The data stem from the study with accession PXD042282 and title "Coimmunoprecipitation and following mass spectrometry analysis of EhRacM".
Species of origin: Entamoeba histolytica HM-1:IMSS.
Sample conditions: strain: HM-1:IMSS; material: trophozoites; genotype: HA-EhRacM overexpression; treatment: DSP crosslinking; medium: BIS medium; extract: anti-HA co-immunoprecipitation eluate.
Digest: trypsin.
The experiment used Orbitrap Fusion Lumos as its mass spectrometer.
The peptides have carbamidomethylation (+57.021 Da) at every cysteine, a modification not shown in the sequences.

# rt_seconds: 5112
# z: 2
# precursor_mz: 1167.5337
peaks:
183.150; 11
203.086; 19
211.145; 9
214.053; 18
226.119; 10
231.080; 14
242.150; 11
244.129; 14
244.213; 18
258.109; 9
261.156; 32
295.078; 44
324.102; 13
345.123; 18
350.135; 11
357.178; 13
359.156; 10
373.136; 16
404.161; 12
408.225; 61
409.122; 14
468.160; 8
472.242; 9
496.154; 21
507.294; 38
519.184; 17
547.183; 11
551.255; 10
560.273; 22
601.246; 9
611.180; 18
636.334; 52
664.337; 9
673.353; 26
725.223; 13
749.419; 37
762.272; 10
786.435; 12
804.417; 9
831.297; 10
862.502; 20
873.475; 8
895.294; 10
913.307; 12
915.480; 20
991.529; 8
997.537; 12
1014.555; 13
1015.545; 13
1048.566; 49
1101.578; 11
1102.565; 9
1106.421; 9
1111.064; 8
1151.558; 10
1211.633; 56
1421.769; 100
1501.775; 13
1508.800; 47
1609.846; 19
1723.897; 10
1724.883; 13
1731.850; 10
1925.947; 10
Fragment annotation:
261.156,y2
408.225,y3
507.294,y4
636.334,y5
749.419,y6
862.502,y7
1048.566,y9
1211.633,y10
1421.769,y12
1508.800,y13
1609.846,y14
1723.897,y15
1925.947,y17
295.078,b2
409.122,b3
496.154,b4
611.180,b5
725.223,b6
913.307,b8
244.129,y2-NH3
231.080,b2-CH4SO
345.123,b3-CH4SO
547.183,b5-CH4SO
762.272,b7-CH4SO
895.294,b8-H2O
1106.421,b10-NH3
468.160,a4
183.150,int(PI-CO)
211.145,int(PI)
350.135,int(YGE)
560.273,int(PIYGE)
673.353,int(PIYGEI)
Sequences that fit:
1. M(ox)M(ox)NSDNTSPIYGEIIEVFNK [0.99]
PTMs: oxidation on M1 and oxidation on M2
Elemental formula: C100H156N24O36S2
Monoisotopic mass: 2333.0556 Da
Precursor mass error: -1.2 ppm
Backbone bonds with an ion: 15 of 19
Precursor neutral mass: 2333.053 Da
Residues whose order the peaks leave open: P9-I10, G12-E13, N19-K20